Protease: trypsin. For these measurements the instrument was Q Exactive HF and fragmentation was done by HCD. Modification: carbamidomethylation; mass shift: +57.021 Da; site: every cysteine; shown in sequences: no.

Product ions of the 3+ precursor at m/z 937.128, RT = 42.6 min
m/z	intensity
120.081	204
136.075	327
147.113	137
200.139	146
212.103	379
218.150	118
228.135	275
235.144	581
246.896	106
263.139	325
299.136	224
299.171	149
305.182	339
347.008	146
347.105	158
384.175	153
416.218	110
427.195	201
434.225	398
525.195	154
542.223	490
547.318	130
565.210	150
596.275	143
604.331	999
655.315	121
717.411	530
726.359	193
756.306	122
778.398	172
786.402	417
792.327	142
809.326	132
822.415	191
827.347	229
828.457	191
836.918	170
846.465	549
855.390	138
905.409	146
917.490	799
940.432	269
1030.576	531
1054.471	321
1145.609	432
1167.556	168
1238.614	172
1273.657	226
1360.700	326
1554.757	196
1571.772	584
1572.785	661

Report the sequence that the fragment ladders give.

The 3+ precursor at m/z 937.128 corresponds to a neutral mass of 2808.362 Da.

The y series is read from the C-terminus and starts from water plus a proton (19.018):
y1 147.113: +128.095 = K
y2 218.150: +71.037 = A
y3 305.182: +87.032 = S
y4 434.225: +129.043 = E
y5 547.318: +113.093 = L/I
y6 604.331: +57.013 = G
y7 717.411: +113.080 = L/I
y8 846.465: +129.054 = E
y9 917.490: +71.025 = A
y10 1030.576: +113.086 = L/I
y11 1145.609: +115.033 = D
y12 1273.657: +128.048 = Q
y13 1360.700: +87.043 = S
How far from the last y ion to MH+? 1448.67 = an unassigned stretch

b series, N-terminal end first, starting from the mass of a proton (1.007):
b2 263.139: +262.132 = a gap consistent with V + Y
b 596.275: +333.136 = a gap consistent with F + W
b 756.306: +160.031 = C(+57.02)
b 827.347: +71.041 = A
b 940.432: +113.085 = L/I
b 1054.471: +114.039 = N
b 1167.556: +113.085 = L/I

The complement of y 1360.700 lies 282.12 from b 1167.556: an unassigned stretch

Result: (262.132 Da)(333.136 Da)CALNL(282.12 Da)SQDLAELGLESAK, incomplete where a mass is shown. I and L are not distinguished.

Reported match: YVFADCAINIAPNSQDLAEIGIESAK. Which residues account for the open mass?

262.132 = YV (calculated 262.132)
333.136 = FAD (calculated 333.132)
282.12 = APN (calculated 282.133)
Calculated mass 2808.364 Da; observed 2808.362 Da.

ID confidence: secure
Explained peaks: 120.081 imm F; 136.075 imm Y; 147.113 y1; 200.139 y2-H2O; 212.103 int(PN); 218.150 y2; 228.135 int(IN); 235.144 a2; 263.139 b2; 299.136 int(PNS); 299.171 int(AIN); 305.182 y3; 347.105 int(ADC); 416.218 y4-H2O; 427.195 int(PNSQ); 434.225 y4; 542.223 int(PNSQD); 547.318 y5; 596.275 b5; 604.331 y6; 717.411 y7; 756.306 b6; 786.402 y15²⁺; 809.326 b7-H2O; 827.347 b7; 828.457 y8-H2O; 846.465 y8; 917.490 y9; 940.432 b8; 1030.576 y10; 1054.471 b9; 1145.609 y11; 1167.556 b10; 1273.657 y12; 1360.700 y13; 1554.757 y15-NH3; 1571.772 y15; 1572.785 y15 isotope